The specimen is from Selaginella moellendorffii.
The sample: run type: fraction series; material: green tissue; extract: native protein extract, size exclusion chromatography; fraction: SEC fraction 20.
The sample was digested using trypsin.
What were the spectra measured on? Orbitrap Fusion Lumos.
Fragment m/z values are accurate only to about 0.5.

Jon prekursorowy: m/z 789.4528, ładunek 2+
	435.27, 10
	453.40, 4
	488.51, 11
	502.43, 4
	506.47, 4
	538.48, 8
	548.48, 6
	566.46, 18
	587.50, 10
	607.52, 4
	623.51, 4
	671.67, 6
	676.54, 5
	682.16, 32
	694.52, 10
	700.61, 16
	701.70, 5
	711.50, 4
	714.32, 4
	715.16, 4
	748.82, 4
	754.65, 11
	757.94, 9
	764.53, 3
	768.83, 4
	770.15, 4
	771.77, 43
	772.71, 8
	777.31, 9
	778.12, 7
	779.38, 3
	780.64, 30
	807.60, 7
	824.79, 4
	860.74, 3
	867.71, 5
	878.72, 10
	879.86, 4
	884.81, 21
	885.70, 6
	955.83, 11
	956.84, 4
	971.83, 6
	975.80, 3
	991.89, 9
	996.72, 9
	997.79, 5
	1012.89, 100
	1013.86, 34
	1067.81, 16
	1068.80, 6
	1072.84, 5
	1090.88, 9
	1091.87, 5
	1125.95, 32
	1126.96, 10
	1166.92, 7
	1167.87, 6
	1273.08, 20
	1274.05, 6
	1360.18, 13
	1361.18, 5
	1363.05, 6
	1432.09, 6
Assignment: M[+15.9949]ASFIGALAIVDLLK (prob. 0.99)
Mods: oxidation on M1 | Mass error: +0.8 ppm | Explained intensity: 75% | Cleavages seen: 11 of 14 | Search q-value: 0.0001
Annotated peaks: 488.51 y4 | 587.50 y5 | 700.61 y6 | 771.77 y7 | 884.81 y8 | 955.83 y9 | 1012.89 y10 | 1125.95 y11 | 1273.08 y12 | 1360.18 y13 | 453.40 b4 | 566.46 b5 | 623.51 b6 | 694.52 b7 | 807.60 b8 | 878.72 b9 | 991.89 b10 | 1090.88 b11 | 1432.09 b14 | 754.65 y7-NH3 | 867.71 y8-NH3 | 435.27 b4-H2O | 548.48 b5-H2O | 676.54 b7-H2O | 860.74 b9-H2O | 1072.84 b11-H2O | 538.48 a5 | 780.64 precursor-H2O++ | 701.70 y6 M+1 | 772.71 y7 M+1 | 879.86 b9 M+1 | 885.70 y8 M+1 | 956.84 y9 M+1 | 1013.86 y10 M+1 | 1091.87 b11 M+1 | 1126.96 y11 M+1 | 1274.05 y12 M+1 | 1361.18 y13 M+1